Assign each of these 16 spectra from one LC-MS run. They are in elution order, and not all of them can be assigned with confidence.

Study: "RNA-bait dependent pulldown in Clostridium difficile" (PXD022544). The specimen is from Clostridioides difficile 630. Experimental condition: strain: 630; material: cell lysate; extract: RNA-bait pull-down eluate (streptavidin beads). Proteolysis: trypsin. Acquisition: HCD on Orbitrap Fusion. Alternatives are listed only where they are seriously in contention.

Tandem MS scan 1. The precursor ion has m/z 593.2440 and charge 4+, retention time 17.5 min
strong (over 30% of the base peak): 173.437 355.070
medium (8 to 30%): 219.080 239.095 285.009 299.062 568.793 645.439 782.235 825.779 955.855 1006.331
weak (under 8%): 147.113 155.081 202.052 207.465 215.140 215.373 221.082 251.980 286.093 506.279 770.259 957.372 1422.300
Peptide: none found

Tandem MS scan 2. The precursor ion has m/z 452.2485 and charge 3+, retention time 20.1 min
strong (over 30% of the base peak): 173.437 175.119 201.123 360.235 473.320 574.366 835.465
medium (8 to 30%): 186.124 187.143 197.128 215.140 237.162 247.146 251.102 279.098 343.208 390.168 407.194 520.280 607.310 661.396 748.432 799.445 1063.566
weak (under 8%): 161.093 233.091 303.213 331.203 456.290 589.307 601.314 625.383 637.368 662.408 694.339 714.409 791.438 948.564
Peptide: KYDISSSTLGKR
Chance of being right: 99%
Alternative assignments: none
Modified residues: none
Precursor error: -1.1 ppm
Ion assignments:
175.12	y1
186.12	int GK
187.14	int TL-CO
197.13	int TL-H2O
201.12	int IS
215.14	int TL
237.16	y4++
251.10	int YD-CO
279.10	int YD
303.21	y2
331.20	y6++
343.21	y3-NH3
360.24	y3
390.17	b3-NH3
407.19	b3
456.29	y4-NH3
473.32	y4
520.28	b4
574.37	y5
589.31	b5-H2O
607.31	b5
661.40	y6
694.34	b6
748.43	y7
835.47	y8
948.56	y9
1063.57	y10

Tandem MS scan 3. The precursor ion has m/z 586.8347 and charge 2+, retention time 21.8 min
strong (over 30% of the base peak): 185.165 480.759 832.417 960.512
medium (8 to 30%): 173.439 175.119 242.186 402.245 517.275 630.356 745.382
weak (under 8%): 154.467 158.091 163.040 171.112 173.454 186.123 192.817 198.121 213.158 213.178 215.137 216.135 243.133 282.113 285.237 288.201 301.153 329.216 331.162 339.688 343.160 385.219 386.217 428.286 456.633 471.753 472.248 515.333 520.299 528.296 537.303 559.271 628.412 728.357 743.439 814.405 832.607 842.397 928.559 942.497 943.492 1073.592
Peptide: VLKSDIDNIR
Chance of being right: 99%
Alternative assignments: none
Modified residues: none
Precursor error: -1.1 ppm
Ion assignments:
158.09	y1-NH3
175.12	y1
185.17	a2
213.16	b2
216.14	int KS
242.19	int LK
288.20	y2
329.22	int LKS
331.16	int KSD
343.16	int IDN
385.22	y3-NH3
386.22	b7++
402.25	y3
428.29	b4
471.75	y8-H2O++
472.25	y8-NH3++
480.76	y8++
517.28	y4
528.30	y9-H2O++
537.30	y9++
630.36	y5
728.36	y6-NH3
745.38	y6
814.41	y7-H2O
832.42	y7
942.50	y8-H2O
943.49	y8-NH3
960.51	y8
1073.59	y9
Probable co-eluting peptide: IEGKDIIVQR/2 at m/z 585.85, with b2 243.13, y4 515.33, y5 628.41, y6 743.44, y8 928.56

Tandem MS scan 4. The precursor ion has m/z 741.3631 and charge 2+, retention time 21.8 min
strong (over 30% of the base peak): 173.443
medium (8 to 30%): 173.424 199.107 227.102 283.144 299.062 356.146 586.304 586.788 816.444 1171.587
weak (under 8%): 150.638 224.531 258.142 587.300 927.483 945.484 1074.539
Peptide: FYPEEPESVKEK
Chance of being right: 90%
Alternative assignments: none
Modified residues: none
Precursor error: +2.1 ppm
Ion assignments:
258.14	y2-H2O
283.14	a2
356.15	int PEE
586.30	y10++
816.44	y7
927.48	y8-H2O
945.48	y8
1074.54	y9
1171.59	y10

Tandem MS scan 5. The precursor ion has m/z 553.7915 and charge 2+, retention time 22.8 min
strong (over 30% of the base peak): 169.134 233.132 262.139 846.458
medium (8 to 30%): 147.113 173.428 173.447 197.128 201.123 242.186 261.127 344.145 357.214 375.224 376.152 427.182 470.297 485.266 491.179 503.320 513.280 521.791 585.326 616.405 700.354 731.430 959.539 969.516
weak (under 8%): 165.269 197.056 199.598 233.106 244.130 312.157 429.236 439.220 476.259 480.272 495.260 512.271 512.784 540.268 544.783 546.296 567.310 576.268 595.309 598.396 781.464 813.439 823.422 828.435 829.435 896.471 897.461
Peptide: M(ox)LDDIKIDK
Chance of being right: 99%
Alternative assignments: none
Modified residues: oxidation on M1
Precursor error: -0.4 ppm
Ion assignments:
147.11	y1
197.13	b2-CH4SO
233.13	a2
242.19	int IK
244.13	y2-H2O
261.13	b2
262.14	y2
312.16	b3-CH4SO
344.15	int LDD
357.21	y3-H2O
375.22	y3
376.15	b3
427.18	b4-CH4SO
470.30	int DIKI
480.27	y8++
491.18	b4
503.32	y4
521.79	precursor-CH4SO++
540.27	b5-CH4SO
544.78	precursor-H2O++
598.40	y5-H2O
616.41	y5
731.43	y6
829.44	y7-NH3
846.46	y7
896.47	b8-CH4SO
959.54	y8

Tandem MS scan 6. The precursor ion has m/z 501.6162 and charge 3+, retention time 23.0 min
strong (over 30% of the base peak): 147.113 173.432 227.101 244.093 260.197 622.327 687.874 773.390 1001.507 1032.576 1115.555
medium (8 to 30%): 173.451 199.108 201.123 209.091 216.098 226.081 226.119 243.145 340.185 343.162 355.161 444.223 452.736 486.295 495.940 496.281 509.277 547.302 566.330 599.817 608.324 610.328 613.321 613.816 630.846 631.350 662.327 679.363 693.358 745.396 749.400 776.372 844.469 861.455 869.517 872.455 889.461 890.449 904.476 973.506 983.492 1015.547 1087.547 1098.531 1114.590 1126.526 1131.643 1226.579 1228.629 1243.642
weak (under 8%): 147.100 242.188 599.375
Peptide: KNEVYNRIPEIK
Chance of being right: 99%
Alternative assignments: none
Modified residues: none
Precursor error: +1.0 ppm
Ion assignments:
147.11	y1
199.11	int PE-CO
209.09	int PE-H2O
216.10	int NE-CO
226.08	int NE-H2O
226.12	b2-NH3
227.10	int PE
242.19	y2-H2O
243.15	b2
244.09	int NE
260.20	y2
340.19	int IPE
343.16	int NEV
355.16	b3-NH3
444.22	b7-NH3++
452.74	b7++
486.30	y4
495.94	precursor-NH3+++
509.28	b8++
547.30	int YNRI
566.33	y9++
599.38	y5
613.32	b10-H2O++
613.82	b10-NH3++
622.33	b10++
630.85	y10++
631.35	y10++ 13C
679.36	y11-NH3++
687.87	y11++
869.52	y7
904.48	b7
1015.55	y8-NH3
1032.58	y8
1114.59	b9
1131.64	y9
1243.64	b10

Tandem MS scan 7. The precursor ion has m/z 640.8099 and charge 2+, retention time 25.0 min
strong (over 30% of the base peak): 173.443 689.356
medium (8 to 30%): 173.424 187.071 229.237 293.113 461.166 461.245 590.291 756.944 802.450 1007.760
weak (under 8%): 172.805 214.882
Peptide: EGYEIVEAGTGR
Chance of being right: 90%
Alternative assignments: none
Modified residues: none
Precursor error: +0.6 ppm
Ion assignments:
187.07	b2
461.17	b4-H2O
461.25	y5
590.29	y6
689.36	y7
802.45	y8

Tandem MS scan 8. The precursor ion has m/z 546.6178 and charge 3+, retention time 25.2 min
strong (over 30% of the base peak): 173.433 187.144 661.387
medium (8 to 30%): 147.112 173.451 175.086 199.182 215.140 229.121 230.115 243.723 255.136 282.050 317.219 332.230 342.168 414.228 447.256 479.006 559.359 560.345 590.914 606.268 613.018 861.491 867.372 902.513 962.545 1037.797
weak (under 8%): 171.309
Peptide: no peptide assigned

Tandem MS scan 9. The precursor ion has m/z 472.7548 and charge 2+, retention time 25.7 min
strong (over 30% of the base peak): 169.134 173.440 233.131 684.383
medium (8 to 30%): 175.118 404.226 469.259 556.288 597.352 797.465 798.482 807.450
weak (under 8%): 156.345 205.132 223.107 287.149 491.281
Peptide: M(ox)LKYFAR
Chance of being right: 90%
Alternative assignments: none
Modified residues: oxidation on M1
Precursor error: +0.1 ppm
Ion assignments:
175.12	y1
233.13	a2
556.29	y4
684.38	y5
797.47	y6

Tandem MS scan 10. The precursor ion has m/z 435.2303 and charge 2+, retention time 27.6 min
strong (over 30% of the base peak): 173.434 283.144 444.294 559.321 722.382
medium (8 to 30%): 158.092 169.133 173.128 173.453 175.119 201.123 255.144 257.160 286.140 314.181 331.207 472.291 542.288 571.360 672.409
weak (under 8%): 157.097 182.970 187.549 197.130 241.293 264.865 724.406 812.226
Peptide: FYDLGVR
Chance of being right: 99%
Alternative assignments: none
Modified residues: none
Precursor error: +2.0 ppm
Ion assignments:
157.10	int GV
158.09	y1-NH3
175.12	y1
257.16	y2-NH3
283.14	a2
286.14	int DLG
314.18	y3-NH3
331.21	y3
444.29	y4
542.29	y5-NH3
559.32	y5
722.38	y6

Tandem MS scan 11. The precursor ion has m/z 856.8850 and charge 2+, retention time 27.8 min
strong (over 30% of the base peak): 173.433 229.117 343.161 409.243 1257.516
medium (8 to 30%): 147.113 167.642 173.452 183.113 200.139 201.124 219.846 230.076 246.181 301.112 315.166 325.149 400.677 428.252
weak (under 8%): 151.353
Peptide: no confident match

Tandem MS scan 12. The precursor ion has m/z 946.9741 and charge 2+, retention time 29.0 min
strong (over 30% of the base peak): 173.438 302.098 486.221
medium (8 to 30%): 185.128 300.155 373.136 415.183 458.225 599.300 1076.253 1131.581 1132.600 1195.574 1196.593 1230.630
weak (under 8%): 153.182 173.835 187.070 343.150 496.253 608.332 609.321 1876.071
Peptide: DADIAIVPSNM(ox)AAIAYNK
Chance of being right: 90%
Alternative assignments: none
Modified residues: oxidation on M11
Precursor error: -0.7 ppm
Ion assignments:
185.13	int IA
187.07	b2
300.16	int ADI
302.10	b3
415.18	b4
458.23	a5
486.22	b5
599.30	b6
608.33	y5
1131.58	y11-CH4SO
1195.57	y11

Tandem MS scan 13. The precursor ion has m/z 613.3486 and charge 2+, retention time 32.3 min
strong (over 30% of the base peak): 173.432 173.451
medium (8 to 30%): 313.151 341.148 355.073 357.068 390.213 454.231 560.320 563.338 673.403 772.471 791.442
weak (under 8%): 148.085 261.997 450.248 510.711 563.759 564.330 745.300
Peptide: (pyro)-QTGAIVIGISQR
Chance of being right: 90%
Alternative assignments: none
Modified residues: cyclisation to pyroglutamate on the N-terminus
Precursor error: +0.0 ppm
Ion assignments:
313.15	a4
341.15	b4
390.21	y3
454.23	b5
560.32	y5
673.40	y6
772.47	y7

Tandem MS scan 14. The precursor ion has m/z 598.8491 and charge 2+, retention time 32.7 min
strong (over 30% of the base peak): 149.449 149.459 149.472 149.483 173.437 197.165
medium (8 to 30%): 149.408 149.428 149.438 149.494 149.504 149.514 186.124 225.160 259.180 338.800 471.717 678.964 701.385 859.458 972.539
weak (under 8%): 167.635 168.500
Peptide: no peptide assigned

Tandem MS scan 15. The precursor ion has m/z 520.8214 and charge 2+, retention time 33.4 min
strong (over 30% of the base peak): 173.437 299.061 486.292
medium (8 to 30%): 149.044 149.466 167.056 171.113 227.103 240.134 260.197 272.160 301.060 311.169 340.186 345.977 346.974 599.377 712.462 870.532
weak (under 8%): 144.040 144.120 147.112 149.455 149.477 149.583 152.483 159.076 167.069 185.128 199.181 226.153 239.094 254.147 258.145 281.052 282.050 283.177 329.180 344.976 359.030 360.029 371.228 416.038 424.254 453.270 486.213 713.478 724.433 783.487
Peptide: GLSALIPEIK
Chance of being right: 99%
Alternative assignments: none
Modified residues: none
Precursor error: +0.5 ppm
Ion assignments:
147.11	y1
159.08	int SA
171.11	b2
185.13	int AL
227.10	int PE
240.13	b3-H2O
258.15	b3
260.20	y2
272.16	int LSA
311.17	b4-H2O
329.18	b4
340.19	int IPE
371.23	y3-H2O
424.25	b5-H2O
453.27	int LIPE
486.29	y4
599.38	y5
712.46	y6
783.49	y7
870.53	y8

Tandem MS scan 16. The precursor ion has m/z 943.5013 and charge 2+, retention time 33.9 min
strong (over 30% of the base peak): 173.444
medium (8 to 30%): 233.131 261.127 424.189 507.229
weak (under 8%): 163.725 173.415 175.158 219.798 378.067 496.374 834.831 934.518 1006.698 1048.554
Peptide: M(ox)IYTVTLNPSIDYIVK
Chance of being right: 85%
Alternative assignments: none
Modified residues: oxidation on M1
Precursor error: -1.4 ppm
Ion assignments:
233.13	a2
261.13	b2
424.19	b3
507.23	b4-H2O
934.52	y8
1048.55	y9